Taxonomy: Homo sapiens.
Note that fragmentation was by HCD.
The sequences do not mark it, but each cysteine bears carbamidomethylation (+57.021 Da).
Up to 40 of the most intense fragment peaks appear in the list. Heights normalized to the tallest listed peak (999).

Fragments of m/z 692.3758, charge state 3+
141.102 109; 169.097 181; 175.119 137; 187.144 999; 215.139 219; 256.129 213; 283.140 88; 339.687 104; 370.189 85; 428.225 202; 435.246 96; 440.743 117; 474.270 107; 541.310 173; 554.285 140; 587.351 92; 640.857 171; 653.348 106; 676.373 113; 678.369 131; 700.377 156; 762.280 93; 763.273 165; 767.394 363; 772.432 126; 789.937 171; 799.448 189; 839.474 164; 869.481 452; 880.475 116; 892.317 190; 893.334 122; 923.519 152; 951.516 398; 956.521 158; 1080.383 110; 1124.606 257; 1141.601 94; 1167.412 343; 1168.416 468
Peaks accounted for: [(175.119, "y1 +R"), (474.270, "y4 +TTP"), (587.351, "y5 +L"), (772.432, "y7 +GQ"), (869.481, "y8 +P"), (435.246, "y8²⁺"), (956.521, "y9 +S"), (1124.606, "y11 +PA"), (554.285, "b5"), (653.348, "b6 +V"), (767.394, "b7 +N"), (880.475, "b8 +L"), (440.743, "b8²⁺"), (951.516, "b9 +A"), (923.519, "a9"), (256.129, "internal-PAS"), (283.140, "internal-PGQ")]
Sequences that fit:
#1 RGPGWVNLAPASPGQLTTPR - 0.99
Molecular formula: C92H147N29O26; Monoisotopic mass: 2074.1072 Da; Observed mass: 2074.106 Da; Order not fixed by the main ion series: R1-W5, P10-A11, G14-Q15, T17-P19